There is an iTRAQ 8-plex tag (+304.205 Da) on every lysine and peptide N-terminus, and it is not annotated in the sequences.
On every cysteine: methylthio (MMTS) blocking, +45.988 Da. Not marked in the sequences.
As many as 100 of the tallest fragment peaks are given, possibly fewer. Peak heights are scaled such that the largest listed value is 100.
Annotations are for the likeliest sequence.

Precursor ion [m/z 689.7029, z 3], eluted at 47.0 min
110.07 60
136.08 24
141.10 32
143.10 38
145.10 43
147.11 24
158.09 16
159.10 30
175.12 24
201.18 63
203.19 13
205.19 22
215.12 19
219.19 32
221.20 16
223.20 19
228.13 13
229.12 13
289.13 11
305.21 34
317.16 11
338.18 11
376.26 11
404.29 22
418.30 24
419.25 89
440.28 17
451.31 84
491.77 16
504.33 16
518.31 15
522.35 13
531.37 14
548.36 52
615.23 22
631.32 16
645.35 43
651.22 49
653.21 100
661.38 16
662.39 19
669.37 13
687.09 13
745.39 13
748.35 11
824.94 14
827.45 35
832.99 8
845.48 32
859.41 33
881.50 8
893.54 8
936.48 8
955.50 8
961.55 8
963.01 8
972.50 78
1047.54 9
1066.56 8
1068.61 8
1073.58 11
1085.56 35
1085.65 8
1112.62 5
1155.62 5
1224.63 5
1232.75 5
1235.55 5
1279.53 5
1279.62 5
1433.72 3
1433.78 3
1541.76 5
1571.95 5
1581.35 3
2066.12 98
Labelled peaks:
y1+: 175.12
y5+: 631.32
y7+: 859.41
y8+: 972.50
y9+: 1085.56
b1+: 419.25
b3+: 645.35
b5+: 845.48
b6++: 491.77
b12++: 824.94
y2-NH3+: 289.13
b5-H2O+: 827.45
int(ISH): 338.18
imm(H): 110.07
whole tag: 305.21
Potential peptides:
#1 NPEISHLLNNPDIMR, 99%
PTMs: only the fixed ones; Theoretical neutral mass: 2066.0886 Da; Bond coverage: 9 of 14; Protein match: Ubiquilin-2 (UBQLN2, Q9UHD9); Taxon: Homo sapiens; Order not shown by the fragments: P2-E3, I4-S5, P11-D12, I13-M14

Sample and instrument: The sample originates from Homo sapiens. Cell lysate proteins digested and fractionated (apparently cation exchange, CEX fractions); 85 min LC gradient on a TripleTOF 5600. The sample: strain: Calu-3; material: cells. Proteins were digested with trypsin. Mass spectrometer: TripleTOF 5600.